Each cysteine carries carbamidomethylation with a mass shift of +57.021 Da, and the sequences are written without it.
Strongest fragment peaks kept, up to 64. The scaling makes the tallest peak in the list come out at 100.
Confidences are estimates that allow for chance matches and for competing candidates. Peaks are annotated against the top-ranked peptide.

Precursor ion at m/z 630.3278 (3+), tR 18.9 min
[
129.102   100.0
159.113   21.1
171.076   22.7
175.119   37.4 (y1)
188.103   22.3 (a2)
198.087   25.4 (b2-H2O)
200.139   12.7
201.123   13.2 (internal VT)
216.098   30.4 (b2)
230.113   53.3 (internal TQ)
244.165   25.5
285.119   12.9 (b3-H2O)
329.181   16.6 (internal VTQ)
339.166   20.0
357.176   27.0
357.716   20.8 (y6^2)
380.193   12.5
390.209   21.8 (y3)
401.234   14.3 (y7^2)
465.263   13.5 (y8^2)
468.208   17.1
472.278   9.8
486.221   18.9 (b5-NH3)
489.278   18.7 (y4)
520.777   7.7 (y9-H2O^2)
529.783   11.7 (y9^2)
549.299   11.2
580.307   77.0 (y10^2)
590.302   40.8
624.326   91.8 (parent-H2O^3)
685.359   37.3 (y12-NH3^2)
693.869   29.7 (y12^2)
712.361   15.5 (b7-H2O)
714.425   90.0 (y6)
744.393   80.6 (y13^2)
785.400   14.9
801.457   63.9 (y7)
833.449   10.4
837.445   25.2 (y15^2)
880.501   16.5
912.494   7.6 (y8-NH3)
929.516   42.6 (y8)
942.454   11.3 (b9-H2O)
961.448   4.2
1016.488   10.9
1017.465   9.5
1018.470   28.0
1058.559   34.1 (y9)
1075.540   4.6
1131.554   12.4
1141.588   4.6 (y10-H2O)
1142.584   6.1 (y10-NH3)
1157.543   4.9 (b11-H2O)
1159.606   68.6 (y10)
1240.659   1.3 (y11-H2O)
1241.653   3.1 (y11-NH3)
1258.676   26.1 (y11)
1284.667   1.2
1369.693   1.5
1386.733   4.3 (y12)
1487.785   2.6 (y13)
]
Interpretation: QSSVTQVTEQSPKVQSR [confident]
Precursor mass error: -1.8 ppm
Intensity explained: 71%
Cleavages seen: 12 of 16
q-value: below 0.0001
Protein match: Zinc finger protein 638 (ZNF638, Q14966)
Position in protein: 118-134
Stretches of unproven order: Q1-S2, S3-V4, P12-K13, Q15-S16

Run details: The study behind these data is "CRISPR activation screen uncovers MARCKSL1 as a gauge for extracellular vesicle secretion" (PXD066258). Organism(s): Homo sapiens. The proteins had been digested by trypsin. MS2 fragmentation method: HCD.